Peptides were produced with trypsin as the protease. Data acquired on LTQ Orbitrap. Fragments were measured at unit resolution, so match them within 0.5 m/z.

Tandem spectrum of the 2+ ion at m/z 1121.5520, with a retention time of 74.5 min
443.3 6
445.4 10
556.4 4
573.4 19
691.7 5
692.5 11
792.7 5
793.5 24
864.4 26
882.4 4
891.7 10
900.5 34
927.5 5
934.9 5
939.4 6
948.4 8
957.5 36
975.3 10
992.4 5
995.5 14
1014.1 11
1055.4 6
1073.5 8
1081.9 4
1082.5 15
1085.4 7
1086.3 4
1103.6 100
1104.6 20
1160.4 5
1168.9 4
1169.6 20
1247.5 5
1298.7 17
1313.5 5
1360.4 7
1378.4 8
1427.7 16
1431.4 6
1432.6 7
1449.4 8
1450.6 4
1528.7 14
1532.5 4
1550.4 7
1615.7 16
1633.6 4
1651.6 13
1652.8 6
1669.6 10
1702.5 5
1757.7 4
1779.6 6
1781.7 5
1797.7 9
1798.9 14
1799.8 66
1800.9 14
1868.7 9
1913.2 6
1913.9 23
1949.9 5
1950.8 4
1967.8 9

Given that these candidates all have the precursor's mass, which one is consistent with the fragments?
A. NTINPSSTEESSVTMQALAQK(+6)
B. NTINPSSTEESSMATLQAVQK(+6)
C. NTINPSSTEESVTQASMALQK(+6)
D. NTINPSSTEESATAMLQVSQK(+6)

The peptide is NTINPSSTEESSMATLQAVQK(+6) (B). A count of matched b and y ions gives 17 for A, 23 for B, 17 for C and 15 for D.

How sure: 99%
Peak identities: {"b4": 443.3, "y6": 692.5, "y7": 793.5, "y8": 864.4, "y17++": 900.5, "b9-NH3": 927.5, "y18-H2O++": 948.4, "y18++": 957.5, "y9": 995.5, "y19++": 1014.1, "b10-H2O": 1055.4, "b10": 1073.5, "y10": 1082.5, "b11": 1160.4, "y11": 1169.6, "b12": 1247.5, "y12": 1298.7, "b13-H2O": 1360.4, "b13": 1378.4, "y13": 1427.7, "b14-H2O": 1431.4, "b14-NH3": 1432.6, "b14": 1449.4, "b14 M+1": 1450.6, "y14": 1528.7, "b15-H2O": 1532.5, "y15": 1615.7, "y17": 1799.8, "y17 M+1": 1800.9, "y18": 1913.9}